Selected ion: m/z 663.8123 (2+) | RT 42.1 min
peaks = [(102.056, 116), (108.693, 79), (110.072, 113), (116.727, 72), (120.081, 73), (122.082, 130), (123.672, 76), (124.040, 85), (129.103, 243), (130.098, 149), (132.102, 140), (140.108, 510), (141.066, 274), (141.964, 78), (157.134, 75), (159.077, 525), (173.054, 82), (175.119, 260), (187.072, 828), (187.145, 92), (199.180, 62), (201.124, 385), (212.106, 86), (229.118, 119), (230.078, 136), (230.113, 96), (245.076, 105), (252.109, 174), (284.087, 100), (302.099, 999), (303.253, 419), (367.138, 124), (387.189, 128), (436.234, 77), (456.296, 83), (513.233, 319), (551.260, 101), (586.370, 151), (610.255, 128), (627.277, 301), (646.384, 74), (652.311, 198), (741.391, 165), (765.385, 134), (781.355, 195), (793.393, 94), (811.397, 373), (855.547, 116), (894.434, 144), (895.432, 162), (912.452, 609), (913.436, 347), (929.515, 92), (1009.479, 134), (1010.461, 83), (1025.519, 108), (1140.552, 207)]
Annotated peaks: 132.10 [y1 +L] | 513.23 [y4 +HDE] | 627.28 [y5 +N] | 811.40 [y6 +K[Propionyl]] | 912.45 [y7 +T] | 1025.52 [y8 +L] | 1140.55 [y9 +D] | 187.07 [b2 +GE] | 302.10 [b3 +D] | 610.26 [y5-NH3] | 793.39 [y6-H2O] | 894.43 [y7-H2O] | 895.43 [y7-NH3] | 284.09 [b3-H2O] | 159.08 [a2] | 201.12 [internal DL-CO] | 229.12 [internal DL] | 245.08 [internal ED] | 252.11 [internal NH] | 367.14 [internal NHD] | 436.23 [internal K[Propionyl]NH] | 551.26 [internal K[Propionyl]NHD] | 102.06 [imm E] | 110.07 [imm H]
Best candidate: GEDLTK[Propionyl]NHDEL (0.90)
Modifications: propionylation on K6; Chemical formula: C55H87N15O23; Calculated mass: 1325.6099 Da; Error: +0.1 ppm; Backbone bonds with an ion: 7 of 10; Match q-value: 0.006; Source protein: Reticulocalbin-1 (RCN1, Q15293); Position in protein: 321-331; Cleavage: one end was not made by the enzyme

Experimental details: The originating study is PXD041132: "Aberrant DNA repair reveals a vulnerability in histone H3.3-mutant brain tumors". The sample originates from Homo sapiens. Recorded for this sample: run type: blank. Protein cleavage by trypsin. Which instrument and fragmentation? Q Exactive HF and HCD.